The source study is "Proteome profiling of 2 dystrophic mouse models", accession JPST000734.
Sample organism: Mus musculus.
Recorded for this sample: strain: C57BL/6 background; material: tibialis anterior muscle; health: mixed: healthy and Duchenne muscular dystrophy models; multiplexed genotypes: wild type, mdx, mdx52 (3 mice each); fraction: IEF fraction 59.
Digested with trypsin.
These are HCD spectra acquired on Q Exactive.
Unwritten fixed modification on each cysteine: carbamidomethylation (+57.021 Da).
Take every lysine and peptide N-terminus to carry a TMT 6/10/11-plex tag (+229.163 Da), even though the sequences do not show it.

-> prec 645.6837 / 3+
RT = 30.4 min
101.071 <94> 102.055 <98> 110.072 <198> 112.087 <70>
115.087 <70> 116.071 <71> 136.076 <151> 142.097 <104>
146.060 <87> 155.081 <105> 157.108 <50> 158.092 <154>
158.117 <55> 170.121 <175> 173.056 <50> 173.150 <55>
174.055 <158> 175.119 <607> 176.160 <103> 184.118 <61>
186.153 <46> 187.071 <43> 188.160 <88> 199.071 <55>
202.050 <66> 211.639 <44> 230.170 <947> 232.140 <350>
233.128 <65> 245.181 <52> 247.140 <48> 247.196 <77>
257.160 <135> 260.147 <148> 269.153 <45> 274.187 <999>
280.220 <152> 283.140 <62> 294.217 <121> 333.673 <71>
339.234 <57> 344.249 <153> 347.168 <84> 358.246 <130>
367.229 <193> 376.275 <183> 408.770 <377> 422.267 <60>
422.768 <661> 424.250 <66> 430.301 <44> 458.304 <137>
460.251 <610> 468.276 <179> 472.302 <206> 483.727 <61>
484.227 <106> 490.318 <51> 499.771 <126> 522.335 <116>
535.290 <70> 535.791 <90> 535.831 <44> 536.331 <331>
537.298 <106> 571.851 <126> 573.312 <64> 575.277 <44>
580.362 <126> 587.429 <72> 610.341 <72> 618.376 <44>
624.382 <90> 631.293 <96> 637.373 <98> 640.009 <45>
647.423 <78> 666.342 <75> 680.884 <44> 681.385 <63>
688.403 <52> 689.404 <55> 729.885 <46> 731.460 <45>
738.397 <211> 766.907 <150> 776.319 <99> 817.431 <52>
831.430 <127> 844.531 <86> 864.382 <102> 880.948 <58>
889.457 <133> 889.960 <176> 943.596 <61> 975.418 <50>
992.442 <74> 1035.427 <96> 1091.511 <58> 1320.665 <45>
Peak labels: y1 = 175.119; y2 = 274.187; y4 = 460.251; y5 = 575.277; y7 = 864.382; y8 = 992.442; y9 = 1091.511; b1 = 587.429; b1++ = 294.217; b2++ = 358.246; b3 = 844.531; b3++ = 422.768; b4 = 943.596; b4++ = 472.302; b5++ = 536.331; b6++ = 571.851; b7++ = 680.884; b8++ = 738.397; b9++ = 766.907; b10++ = 831.430; y1-H2O = 157.108; y1-NH3 = 158.092; y2-NH3 = 257.160; y6-NH3 = 776.319; y8-NH3 = 975.418; b8-NH3++ = 729.885; precursor-NH3+++ = 640.009; DG internal = 173.056; GE internal = 187.071; imm Q = 101.071; imm E = 102.055; imm R-NH3 = 112.087; whole tag = 230.170; b7++ 13C = 681.385
Candidate peptides:
1) KQEVQAW(+31.99)DGEVR, probability 0.90
Formula: C78[13C]8H137N21[15N]2O27
Monoisotopic mass: 1934.0263 Da
Share of listed intensity explained: 51%
Backbone bonds with an ion: 11 of 11
Protein's organism: Mus musculus
Residues whose order the peaks leave open: none